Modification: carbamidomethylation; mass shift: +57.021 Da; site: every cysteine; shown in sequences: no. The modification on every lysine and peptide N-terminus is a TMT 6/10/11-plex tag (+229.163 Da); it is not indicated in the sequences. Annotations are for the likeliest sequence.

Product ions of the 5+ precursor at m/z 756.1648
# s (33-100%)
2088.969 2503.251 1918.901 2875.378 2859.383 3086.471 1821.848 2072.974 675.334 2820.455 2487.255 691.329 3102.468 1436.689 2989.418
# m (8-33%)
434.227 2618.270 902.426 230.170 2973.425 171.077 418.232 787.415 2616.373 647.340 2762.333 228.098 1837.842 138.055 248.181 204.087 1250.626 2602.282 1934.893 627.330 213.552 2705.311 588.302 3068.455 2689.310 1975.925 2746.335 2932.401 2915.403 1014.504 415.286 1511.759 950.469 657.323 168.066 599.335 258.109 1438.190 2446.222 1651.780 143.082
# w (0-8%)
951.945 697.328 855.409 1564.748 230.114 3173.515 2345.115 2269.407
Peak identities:
950.47 y10
1250.63 y13 +SGR
1436.69 y15 +GE
1564.75 y16 +Q
1651.78 y17 +S
1821.85 y19 +P(+15.99)G
1918.90 y20 +P
1975.93 y21 +G
2088.97 y22 +P(+15.99)
2446.22 y23 +K
2503.25 y24 +G
2618.27 y25 +D
2705.31 y26 +S
2762.33 y27 +G
2875.38 y28 +P(+15.99)
1438.19 y28++
2932.40 y29 +G
2989.42 y30 +G
3102.47 y31 +P(+15.99)
418.23 b2 +GM
588.30 b4 +P(+15.99)G
675.33 b5 +S
902.43 b8 +P(+15.99)GG
657.32 b5-H2O
647.34 a5
143.08 internal-P(+15.99)G-CO
171.08 internal-P(+15.99)G
228.10 internal-P(+15.99)GG
258.11 internal-P(+15.99)GS
415.29 internal-GK
787.42 internal-P(+15.99)GSDGK
230.17 tag ion
Likeliest peptide: GMP(+15.99)GSP(+15.99)GGP(+15.99)GSDGKP(+15.99)GPP(+15.99)GSQGESGRP(+15.99)GP(+15.99)PGPSGPR, probability 70%; alternatively GM(+15.99)PGSP(+15.99)GGP(+15.99)GSDGKP(+15.99)GPP(+15.99)GSQGESGRP(+15.99)GP(+15.99)PGPSGPR, probability 5%
The fragments leave the site open.

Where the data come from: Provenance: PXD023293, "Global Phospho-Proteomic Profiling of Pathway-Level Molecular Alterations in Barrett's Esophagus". The material is from Homo sapiens. Sample conditions: material: esophageal biopsy; multiplexed: Barrett's esophagus, paired adjacent normal and non-Barrett's control biopsies. Protease used: trypsin. Note that the instrument was Q Exactive HF-X. Multiply charged fragments may be listed at their singly charged m/z, since the data were charge-deconvoluted.